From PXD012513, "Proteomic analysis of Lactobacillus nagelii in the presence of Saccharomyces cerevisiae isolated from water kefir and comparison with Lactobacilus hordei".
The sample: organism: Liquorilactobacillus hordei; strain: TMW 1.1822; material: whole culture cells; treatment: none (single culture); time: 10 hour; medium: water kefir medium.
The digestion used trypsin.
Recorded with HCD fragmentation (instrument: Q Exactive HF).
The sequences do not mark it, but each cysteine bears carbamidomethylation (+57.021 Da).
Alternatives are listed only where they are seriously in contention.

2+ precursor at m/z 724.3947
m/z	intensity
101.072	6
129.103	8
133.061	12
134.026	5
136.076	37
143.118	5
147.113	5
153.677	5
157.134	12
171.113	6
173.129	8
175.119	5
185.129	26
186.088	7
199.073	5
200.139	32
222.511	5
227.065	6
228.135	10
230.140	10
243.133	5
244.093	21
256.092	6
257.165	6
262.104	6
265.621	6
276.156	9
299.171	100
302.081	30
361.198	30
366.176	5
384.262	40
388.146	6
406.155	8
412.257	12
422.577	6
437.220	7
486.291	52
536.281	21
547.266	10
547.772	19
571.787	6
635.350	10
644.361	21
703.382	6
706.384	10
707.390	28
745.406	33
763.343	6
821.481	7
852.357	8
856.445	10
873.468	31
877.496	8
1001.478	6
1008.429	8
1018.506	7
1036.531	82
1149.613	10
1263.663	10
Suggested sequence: IANIYQTGTPLEK (99%)
Mods: none
Chemical formula: C65H106N16O21
Error: +2.1 ppm
Explained intensity: 62%
Bonds covered: 9 of 12
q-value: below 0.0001
Protein match: ribonucleoside-diphosphate reductase (BSQ49_02840, A0A3Q8CSE3)
Protein positions: 137-149
Protein's organism: Liquorilactobacillus hordei
Labelled peaks: 101.072 imm Q, 129.103 y1-H2O, 136.076 imm Y, 147.113 y1, 157.134 a2, 185.129 b2, 186.088 internal AN, 200.139 internal NI-CO, 228.135 internal NI, 243.133 internal LE, 276.156 y2, 299.171 b3, 384.262 a4, 412.257 b4, 486.291 y4, 644.361 y6, 703.382 b6, 745.406 y7, 856.445 y8-NH3, 873.468 y8, 1018.506 y9-H2O, 1036.531 y9, 1149.613 y10, 1263.663 y11